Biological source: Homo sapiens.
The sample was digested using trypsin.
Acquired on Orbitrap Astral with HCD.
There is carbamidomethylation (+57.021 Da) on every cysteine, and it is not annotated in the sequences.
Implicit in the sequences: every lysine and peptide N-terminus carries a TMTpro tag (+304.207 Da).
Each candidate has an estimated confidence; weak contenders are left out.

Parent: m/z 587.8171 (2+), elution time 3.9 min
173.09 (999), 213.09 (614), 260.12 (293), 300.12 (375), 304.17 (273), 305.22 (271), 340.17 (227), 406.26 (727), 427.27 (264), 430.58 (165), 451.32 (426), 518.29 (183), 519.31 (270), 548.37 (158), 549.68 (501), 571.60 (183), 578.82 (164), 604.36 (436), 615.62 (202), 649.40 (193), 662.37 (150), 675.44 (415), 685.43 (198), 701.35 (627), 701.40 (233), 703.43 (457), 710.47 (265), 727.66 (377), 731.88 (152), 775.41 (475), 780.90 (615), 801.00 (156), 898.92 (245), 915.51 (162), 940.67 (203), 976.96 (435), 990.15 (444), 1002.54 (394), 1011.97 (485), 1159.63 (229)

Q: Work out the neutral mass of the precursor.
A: 1173.620 Da, calculated as (m/z − 1.00728) × 2.

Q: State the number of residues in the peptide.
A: Residue count: 9.

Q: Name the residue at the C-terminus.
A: Residue: glycine (G).

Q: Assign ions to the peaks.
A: 173.09: y2 | 260.12: y3 | 406.26: b1 | 604.36: b3 | 703.43: b4 | 915.51: b6 | 1002.54: b7 | 675.44: a4 | 578.82: parent-H2O^2 | 300.12: internal PDS

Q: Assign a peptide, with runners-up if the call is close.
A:
1) TPTVPDSPG [99%]

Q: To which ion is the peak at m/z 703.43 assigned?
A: The ion b4 accounts for m/z 703.43: the first 4 residues (TPTV), charge 1+.

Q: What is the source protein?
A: Protein MTSS 2 (MTSS2, Q765P7), residues 595 to 603.